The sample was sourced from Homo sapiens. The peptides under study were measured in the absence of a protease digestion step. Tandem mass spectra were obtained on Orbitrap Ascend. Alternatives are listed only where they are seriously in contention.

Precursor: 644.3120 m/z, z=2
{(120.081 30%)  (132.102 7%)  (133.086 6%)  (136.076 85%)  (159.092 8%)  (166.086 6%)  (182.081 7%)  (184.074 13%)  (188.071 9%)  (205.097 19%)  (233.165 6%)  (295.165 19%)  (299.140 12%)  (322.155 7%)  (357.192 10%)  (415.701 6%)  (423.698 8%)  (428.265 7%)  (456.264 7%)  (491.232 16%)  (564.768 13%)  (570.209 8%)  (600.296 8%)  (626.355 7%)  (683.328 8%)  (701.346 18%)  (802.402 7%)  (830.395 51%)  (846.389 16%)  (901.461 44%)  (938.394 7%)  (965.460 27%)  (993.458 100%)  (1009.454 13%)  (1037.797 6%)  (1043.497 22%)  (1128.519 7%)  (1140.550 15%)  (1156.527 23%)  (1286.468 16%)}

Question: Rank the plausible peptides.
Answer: FPNRWEYYL
Confidence in the match: secure, 99%

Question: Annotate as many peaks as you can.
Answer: 993.458 b7, 136.076 Imm-Y, 830.395 b6, 120.081 Imm-F, 965.460 a7, 1156.527 b8, 1043.497 y7, 295.165 y2, 701.346 b5, 846.389 int(PNRWEY), 1140.550 y8, 159.092 Imm-W, 683.328 int(PNRWE), 802.402 a6, 132.102 y1, 415.701 b6^2

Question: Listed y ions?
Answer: y1, y2, y7 and y8.

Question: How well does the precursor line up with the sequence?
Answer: Calculation gives m/z 644.3115, hence an error of +0.8 ppm.